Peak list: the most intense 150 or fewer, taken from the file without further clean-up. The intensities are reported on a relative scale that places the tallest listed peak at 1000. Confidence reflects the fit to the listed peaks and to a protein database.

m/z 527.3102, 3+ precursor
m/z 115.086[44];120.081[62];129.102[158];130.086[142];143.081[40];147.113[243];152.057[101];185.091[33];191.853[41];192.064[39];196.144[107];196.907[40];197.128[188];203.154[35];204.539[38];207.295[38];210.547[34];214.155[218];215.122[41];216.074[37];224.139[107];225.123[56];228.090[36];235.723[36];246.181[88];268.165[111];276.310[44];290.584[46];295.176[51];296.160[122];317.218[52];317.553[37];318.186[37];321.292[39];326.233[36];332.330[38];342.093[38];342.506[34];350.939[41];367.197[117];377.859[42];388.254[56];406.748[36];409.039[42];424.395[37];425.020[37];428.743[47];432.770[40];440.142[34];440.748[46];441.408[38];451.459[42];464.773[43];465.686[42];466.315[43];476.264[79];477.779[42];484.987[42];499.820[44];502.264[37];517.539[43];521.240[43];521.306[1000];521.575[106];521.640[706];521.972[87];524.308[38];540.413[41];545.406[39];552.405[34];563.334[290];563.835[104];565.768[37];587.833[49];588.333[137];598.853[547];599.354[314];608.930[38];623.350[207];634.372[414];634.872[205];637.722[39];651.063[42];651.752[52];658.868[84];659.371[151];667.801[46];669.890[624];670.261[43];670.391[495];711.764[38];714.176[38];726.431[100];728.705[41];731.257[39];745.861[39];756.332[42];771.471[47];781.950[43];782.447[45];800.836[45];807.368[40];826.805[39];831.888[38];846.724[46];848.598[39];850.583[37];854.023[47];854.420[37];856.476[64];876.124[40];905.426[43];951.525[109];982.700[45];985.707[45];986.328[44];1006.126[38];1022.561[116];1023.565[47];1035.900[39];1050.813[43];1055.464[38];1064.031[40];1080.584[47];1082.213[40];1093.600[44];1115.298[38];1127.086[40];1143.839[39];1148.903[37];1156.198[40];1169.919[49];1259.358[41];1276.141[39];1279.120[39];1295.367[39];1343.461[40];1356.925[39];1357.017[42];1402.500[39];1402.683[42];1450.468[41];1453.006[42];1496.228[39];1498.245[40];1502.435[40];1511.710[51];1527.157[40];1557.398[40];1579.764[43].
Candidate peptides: {"QLAAALRPELEAAVK": "99%"}
Mods: none
Molecular formula: C70H122N20O21
Bonds covered: 10 of 14
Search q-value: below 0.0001
Protein: Uncharacterized protein (CHLRE_04g213250v5, A0A2K3DTW7)
Stretches of unproven order: L6-R7, P8-E11
Assignments:
115.09  AA-CO internal
129.10  y1-H2O
130.09  y1-NH3
143.08  AA internal
147.11  y1
214.16  a2
224.14  b2-H2O
225.12  b2-NH3
246.18  y2
295.18  b3-H2O
296.16  b3-NH3
317.22  y3
367.20  b4-NH3
388.25  y4
428.74  y8(2+)
521.31  p-H2O(3+)
521.64  p-H2O(3+) 13C
521.97  p-H2O(3+) 13C2
563.33  y10(2+)
563.84  y10(2+) 13C
587.83  b11-H2O(2+)
598.85  y11(2+)
599.35  y11(2+) 13C
623.35  b12-H2O(2+)
634.37  y12(2+)
634.87  y12(2+) 13C
658.87  b13-H2O(2+)
669.89  y13(2+)
670.39  y13(2+) 13C
726.43  y14(2+)
856.48  y8

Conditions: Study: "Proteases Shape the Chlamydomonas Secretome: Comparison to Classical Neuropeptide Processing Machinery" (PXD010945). The sample was taken from Chlamydomonas reinhardtii. Proteolysis: trypsin. The experiment used Orbitrap Fusion as its mass spectrometer.